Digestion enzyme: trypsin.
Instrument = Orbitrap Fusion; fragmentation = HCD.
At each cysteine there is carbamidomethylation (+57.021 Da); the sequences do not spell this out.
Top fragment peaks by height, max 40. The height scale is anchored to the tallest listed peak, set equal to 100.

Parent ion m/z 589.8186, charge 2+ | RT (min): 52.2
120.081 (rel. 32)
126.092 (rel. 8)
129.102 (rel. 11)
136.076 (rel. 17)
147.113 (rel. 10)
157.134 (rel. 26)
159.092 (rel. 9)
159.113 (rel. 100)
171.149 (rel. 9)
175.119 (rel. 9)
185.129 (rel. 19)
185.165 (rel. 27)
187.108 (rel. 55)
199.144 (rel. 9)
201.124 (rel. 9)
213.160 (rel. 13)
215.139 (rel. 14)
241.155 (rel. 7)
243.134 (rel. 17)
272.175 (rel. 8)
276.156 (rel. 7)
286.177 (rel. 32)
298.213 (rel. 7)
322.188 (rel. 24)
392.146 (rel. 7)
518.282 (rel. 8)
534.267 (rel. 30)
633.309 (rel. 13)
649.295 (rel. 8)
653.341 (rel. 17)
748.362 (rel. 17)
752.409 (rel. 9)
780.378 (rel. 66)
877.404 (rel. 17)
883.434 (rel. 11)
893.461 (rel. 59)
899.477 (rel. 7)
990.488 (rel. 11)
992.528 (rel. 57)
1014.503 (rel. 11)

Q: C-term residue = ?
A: K = lysine.

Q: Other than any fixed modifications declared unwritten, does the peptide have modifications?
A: None.

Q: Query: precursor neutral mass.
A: 1177.623 Da, where the mass equals 2 times (m/z − 1.00728).

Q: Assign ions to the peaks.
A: 147.113 is y1 +K, 276.156 is y2 +E, 518.282 is y4 +EI, 633.309 is y5 +D, 780.378 is y6 +F, 893.461 is y7 +L, 992.528 is y8 +V, 187.108 is b2 +SV, 286.177 is b3 +V, 129.102 is y1-H2O, 159.113 is a2, 171.149 is int(VV-CO), 185.165 is int(VL-CO), 199.144 is int(VV), 213.160 is int(VL), 215.139 is int(EI-CO), 243.134 is int(EI), 392.146 is int(FDE), 120.081 is imm F

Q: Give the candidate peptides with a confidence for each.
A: SVVLFDEIEK (99%)

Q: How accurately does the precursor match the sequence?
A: Using the theoretical m/z of 589.8188, one obtains an error of -0.3 ppm.